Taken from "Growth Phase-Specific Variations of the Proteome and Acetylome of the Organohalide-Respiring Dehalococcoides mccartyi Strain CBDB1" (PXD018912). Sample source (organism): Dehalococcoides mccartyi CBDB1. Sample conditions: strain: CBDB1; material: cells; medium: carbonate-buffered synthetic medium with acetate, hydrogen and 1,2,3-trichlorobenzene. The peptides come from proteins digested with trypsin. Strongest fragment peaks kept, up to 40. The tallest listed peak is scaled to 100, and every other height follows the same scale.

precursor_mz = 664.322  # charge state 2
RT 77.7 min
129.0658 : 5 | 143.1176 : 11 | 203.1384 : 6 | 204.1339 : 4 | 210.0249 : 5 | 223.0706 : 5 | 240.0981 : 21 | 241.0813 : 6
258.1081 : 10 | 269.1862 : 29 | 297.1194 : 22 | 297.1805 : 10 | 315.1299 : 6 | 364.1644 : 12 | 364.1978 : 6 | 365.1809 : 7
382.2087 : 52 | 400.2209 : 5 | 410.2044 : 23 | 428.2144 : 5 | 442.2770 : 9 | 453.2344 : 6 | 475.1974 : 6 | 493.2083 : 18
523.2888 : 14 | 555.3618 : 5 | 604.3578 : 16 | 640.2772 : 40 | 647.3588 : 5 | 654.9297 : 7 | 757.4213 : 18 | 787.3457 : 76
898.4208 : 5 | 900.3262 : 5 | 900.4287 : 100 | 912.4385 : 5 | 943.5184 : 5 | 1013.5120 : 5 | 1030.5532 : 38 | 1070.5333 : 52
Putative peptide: EQGILFFEC[Carbamidomethyl]GK [confident, 99%]
Modified residues: carbamidomethylation on C9
Chemical formula: C60H90N14O18S
Theoretical neutral mass: 1326.6278 Da
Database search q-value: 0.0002
Source protein: 3-isopropylmalate dehydratase large subunit (leuC, A0A916KMC5)
Protein positions: 86-96
Species: Dehalococcoides mccartyi
Observed mass: 1326.629 Da
Interpreted peaks:
204.1339,y2 +GK
364.1644,y3 +C[Carbamidomethyl]
493.2083,y4 +E
640.2772,y5 +F
787.3457,y6 +F
900.4287,y7 +L
1013.5120,y8 +I
1070.5333,y9 +G
258.1081,b2 +EQ
315.1299,b3 +G
428.2144,b4 +I
475.1974,y4-H2O
240.0981,b2-H2O
241.0813,b2-NH3
297.1194,b3-H2O
410.2044,b4-H2O
523.2888,b5-H2O
400.2209,a4